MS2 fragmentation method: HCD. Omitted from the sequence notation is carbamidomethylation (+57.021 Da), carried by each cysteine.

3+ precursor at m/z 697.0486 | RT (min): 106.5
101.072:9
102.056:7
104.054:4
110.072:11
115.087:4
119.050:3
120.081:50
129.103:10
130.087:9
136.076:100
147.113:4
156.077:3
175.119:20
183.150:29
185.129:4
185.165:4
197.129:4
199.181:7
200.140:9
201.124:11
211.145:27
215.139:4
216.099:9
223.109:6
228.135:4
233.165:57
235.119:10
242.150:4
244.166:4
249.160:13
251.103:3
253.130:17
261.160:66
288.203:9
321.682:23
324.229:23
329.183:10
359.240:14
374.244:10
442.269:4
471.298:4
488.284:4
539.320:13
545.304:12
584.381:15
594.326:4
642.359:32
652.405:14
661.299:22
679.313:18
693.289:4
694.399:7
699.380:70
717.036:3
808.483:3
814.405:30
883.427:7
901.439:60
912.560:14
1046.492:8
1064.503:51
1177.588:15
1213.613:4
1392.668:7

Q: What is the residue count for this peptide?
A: Residues: 19.

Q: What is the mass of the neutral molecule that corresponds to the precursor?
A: By the relation M = (m/z − 1.00728) × 3, M is 2088.124 Da.

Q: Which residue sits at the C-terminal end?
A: R = arginine.

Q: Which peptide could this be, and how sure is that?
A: FLLPILSQIYSDGPGEALR, secure

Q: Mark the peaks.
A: 136.076 (Imm-Y), 699.380 (y7), 261.160 (b2), 901.439 (y9), 233.165 (a2), 1064.503 (y10), 120.081 (Imm-F), 642.359 (y6), 814.405 (y8), 183.150 (int LP-CO), 211.145 (int LP), 321.682 (y6(2+)), 324.229 (int LLP), 175.119 (y1), 1177.588 (y11), 584.381 (b5), 912.560 (b8), 359.240 (y3), 652.405 (int PILSQI), 539.320 (int PILSQ), 545.304 (y5), 201.124 (int LS), 374.244 (b3), 329.183 (int LSQ), 216.099 (int SQ), 101.072 (Imm-Q), 288.203 (y2), 1046.492 (y10-H2O), 883.427 (y9-H2O), 102.056 (Imm-E), 1392.668 (y13), 223.109 (int YS-CO), 471.298 (b4), 442.269 (int ILSQ), 488.284 (y4), 242.150 (int QI), 185.129 (int AL), 251.103 (int YS)

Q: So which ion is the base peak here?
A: That peak, m/z 136.076, is Imm-Y: the immonium ion of tyrosine.